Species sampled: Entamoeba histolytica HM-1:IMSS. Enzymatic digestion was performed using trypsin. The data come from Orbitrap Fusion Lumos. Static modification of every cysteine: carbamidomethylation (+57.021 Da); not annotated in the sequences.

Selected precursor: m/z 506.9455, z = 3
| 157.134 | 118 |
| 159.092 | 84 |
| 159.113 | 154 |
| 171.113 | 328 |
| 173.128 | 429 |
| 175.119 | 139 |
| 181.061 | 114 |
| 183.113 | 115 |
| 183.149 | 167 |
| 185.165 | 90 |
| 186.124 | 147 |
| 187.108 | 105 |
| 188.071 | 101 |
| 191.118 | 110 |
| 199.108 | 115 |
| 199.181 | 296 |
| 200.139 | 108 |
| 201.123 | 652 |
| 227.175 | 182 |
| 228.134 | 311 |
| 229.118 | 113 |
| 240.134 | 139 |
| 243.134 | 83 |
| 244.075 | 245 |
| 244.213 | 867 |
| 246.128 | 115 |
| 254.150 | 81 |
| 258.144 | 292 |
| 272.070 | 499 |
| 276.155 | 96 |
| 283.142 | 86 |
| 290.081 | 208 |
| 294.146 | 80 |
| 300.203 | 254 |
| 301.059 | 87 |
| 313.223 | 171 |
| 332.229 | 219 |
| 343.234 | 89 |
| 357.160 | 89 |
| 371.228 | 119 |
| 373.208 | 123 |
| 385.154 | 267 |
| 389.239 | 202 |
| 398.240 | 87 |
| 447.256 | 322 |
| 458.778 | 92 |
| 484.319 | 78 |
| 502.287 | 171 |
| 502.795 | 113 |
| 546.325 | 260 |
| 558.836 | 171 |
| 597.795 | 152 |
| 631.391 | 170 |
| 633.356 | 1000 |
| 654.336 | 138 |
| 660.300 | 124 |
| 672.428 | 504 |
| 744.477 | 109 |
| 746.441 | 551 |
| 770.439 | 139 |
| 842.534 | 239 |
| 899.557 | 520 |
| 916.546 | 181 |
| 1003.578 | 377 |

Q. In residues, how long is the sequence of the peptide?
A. The peptide is 14 residues long.

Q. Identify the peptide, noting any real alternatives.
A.
1. ECILSGLLSVDGKK [almost certain]

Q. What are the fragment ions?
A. 240.13 -> int(LSG-18), 258.14 -> int(LSG), 272.07 -> b2-18, 290.08 -> b2, 332.23 -> y3, 371.23 -> int(ILSG), 385.15 -> b3-18, 447.26 -> y4, 458.78 -> y9^2+, 546.33 -> y5, 558.84 -> y11^2+, 633.36 -> y6, 660.30 -> b6, 746.44 -> y7, 916.55 -> y9, 1003.58 -> y10